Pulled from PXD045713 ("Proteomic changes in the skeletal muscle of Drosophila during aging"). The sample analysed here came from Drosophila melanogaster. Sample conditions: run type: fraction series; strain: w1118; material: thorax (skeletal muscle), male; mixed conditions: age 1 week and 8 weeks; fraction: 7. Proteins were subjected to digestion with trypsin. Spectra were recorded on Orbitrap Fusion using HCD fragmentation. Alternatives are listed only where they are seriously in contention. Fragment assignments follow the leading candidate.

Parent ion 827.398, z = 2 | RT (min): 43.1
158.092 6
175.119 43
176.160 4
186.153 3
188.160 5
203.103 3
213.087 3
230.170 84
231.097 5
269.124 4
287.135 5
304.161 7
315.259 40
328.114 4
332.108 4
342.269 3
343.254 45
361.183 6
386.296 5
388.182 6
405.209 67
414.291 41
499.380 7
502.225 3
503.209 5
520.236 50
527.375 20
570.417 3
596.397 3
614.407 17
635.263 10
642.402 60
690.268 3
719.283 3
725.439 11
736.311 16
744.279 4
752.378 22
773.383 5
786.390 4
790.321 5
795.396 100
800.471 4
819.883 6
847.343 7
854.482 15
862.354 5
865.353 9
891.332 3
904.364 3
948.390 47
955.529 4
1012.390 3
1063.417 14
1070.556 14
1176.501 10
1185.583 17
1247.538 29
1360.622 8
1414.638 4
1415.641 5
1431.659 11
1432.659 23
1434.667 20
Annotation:
ion	m/z
y1 +R	175.119
y2 +E	304.161
y3 +T	405.209
y4 +D	520.236
y5 +D	635.263
y6 +T	736.311
y7 +E	865.353
y8 +M[+15.9949]	1012.390
b1 +[+229.1629]-I	343.254
b2 +A	414.291
b3 +L	527.375
b4 +D	642.402
y1-NH3	158.092
y2-NH3	287.135
y3-NH3	388.182
y4-H2O	502.225
y4-NH3	503.209
y6-NH3	719.283
y7-H2O	847.343
y8-CH4SO	948.390
y9-CH4SO	1063.417
y10-CH4SO	1176.501
y11-CH4SO	1247.538
b5-CH4SO	725.439
b6-CH4SO	854.482
b7-CH4SO	955.529
b8-CH4SO	1070.556
b9-CH4SO	1185.583
a1	315.259
a2	386.296
a3	499.380
a4	614.407
precursor-CH4SO 2+	795.396
internal ET-CO	203.103
internal ET-H2O	213.087
internal ET	231.097
internal TDD	332.108
intact tag	230.170
Peptide: [+229.1629]-IALDM[+15.9949]ETDDTER
Reliability: secure
Also possible: none
Monoisotopic mass: 1652.7766 Da | Intensity explained: 83% | Bonds covered: 11 of 11 | Measured neutral mass: 1652.781 Da | Residues the ladder does not order: none